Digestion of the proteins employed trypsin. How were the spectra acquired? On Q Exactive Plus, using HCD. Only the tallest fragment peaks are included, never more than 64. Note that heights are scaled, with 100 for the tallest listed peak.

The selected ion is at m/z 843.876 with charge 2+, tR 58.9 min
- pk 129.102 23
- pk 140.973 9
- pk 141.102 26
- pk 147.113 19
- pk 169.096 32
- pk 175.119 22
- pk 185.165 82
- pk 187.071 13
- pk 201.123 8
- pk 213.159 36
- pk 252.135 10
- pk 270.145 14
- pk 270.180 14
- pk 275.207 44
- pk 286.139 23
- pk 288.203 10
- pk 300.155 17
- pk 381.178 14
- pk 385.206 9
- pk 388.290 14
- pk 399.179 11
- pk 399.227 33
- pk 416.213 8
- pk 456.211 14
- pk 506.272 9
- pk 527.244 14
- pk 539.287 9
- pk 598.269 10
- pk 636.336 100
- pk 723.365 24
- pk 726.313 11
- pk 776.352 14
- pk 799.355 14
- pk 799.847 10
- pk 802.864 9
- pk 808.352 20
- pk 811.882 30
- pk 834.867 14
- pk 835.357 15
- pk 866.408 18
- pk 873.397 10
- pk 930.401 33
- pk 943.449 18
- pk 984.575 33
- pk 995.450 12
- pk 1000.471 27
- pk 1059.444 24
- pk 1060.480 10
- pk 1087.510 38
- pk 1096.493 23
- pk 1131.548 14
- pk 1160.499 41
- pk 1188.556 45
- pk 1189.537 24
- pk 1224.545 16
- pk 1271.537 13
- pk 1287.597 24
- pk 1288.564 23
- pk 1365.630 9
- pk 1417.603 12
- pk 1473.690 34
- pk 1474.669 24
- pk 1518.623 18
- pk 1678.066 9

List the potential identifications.
APTEQTEGFQEM(+15.99)FR
Posterior probability: 99%

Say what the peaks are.
141.102 (a2), 169.096 (b2), 175.119 (y1), 252.135 (b3-18), 270.145 (b3), 381.178 (b4-18), 527.244 (b5), 598.269 (y4), 726.313 (y5), 776.352 (y13-64^2), 799.355 (y13-18^2), 799.847 (y13-17^2), 808.352 (y13^2), 834.867 (parent-18^2), 835.357 (parent-17^2), 866.408 (y7-64), 873.397 (y6), 930.401 (y7), 995.450 (y8-64), 1059.444 (y8), 1160.499 (y9), 1271.537 (y10-17), 1288.564 (y10), 1417.603 (y11)

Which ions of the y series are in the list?
y1, y4, y5, y6, y7, y8, y9, y10, y11 and y13.

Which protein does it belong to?
Glycine cleavage system P protein (AXG93_1062s1130, A0A176W5Y8), residues 609 to 622.

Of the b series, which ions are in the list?
b2, b3 and b5.